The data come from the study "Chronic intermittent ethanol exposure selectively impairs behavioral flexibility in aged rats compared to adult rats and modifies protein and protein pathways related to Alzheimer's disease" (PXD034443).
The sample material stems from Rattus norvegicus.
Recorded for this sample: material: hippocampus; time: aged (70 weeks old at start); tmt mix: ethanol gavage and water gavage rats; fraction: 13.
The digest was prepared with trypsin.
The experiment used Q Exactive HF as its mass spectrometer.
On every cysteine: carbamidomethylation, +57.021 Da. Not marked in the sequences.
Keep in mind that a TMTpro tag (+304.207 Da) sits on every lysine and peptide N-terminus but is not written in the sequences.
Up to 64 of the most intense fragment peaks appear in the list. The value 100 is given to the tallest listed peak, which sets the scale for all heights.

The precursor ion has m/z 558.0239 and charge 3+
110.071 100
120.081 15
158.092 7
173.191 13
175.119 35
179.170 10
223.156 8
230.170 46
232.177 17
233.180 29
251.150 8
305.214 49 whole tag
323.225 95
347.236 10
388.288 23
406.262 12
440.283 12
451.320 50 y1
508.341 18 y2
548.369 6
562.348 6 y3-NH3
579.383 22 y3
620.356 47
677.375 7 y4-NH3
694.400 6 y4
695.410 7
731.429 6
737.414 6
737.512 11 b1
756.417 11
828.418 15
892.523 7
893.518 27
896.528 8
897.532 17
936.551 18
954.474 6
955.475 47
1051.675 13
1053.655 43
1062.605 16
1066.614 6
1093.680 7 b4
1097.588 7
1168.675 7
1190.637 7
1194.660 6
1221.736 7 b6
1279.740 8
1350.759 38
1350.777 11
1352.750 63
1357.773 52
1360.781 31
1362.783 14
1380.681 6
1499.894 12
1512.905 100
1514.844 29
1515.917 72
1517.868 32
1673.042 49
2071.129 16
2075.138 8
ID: KLQDAGK
Certainty: probable
PTMs: only the fixed ones
Molecular formula: C56[13C]21H133N13[15N]6O20
Theoretical neutral mass: 1671.0501 Da
Matched intensity: 12%
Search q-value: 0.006